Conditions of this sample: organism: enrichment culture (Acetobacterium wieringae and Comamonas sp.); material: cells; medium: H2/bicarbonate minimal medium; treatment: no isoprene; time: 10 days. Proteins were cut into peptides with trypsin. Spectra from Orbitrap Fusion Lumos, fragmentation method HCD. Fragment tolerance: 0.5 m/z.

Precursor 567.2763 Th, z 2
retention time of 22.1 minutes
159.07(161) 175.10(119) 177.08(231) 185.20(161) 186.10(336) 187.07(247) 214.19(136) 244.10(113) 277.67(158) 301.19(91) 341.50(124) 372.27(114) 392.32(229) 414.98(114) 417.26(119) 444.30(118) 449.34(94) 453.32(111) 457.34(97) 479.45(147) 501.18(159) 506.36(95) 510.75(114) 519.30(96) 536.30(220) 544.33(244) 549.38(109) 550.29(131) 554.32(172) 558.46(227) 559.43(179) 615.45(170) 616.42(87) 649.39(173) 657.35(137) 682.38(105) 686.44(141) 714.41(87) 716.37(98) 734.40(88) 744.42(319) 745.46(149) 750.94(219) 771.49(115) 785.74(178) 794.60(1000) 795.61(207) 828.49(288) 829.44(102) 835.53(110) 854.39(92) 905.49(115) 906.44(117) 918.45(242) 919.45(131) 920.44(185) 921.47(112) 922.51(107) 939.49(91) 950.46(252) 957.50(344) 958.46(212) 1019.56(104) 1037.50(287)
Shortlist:
- NVKN[+0.9840]SIGGGEAS	fairly confident, 85%
- N[+0.9840]VKNSIGGGEAS	doubtful, 10%
Positional isomers that this scan does not fully resolve.
Mods: deamidation on N4
Calculated monoisotopic mass: 1132.5360 Da
Precursor mass error: +1.8 ppm
Explained intensity: 29%
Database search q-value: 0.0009
Neutral mass: 1132.538 Da
Residues the ladder does not order: K3-N4, A11-S12
Matched peaks under the best match: y2-18 at 159.07; y2 at 177.08; a2 at 186.10; b2 at 214.19; b4 at 457.34; b5 at 544.33; prec-18^2+ at 558.46; b6 at 657.35; b7 at 714.41; b8 at 771.49; b9 at 828.49; b9 isotope at 829.44; y10 at 920.44; y10 isotope at 921.47; b10-18 at 939.49; b10 at 957.50; b10 isotope at 958.46; y11 at 1019.56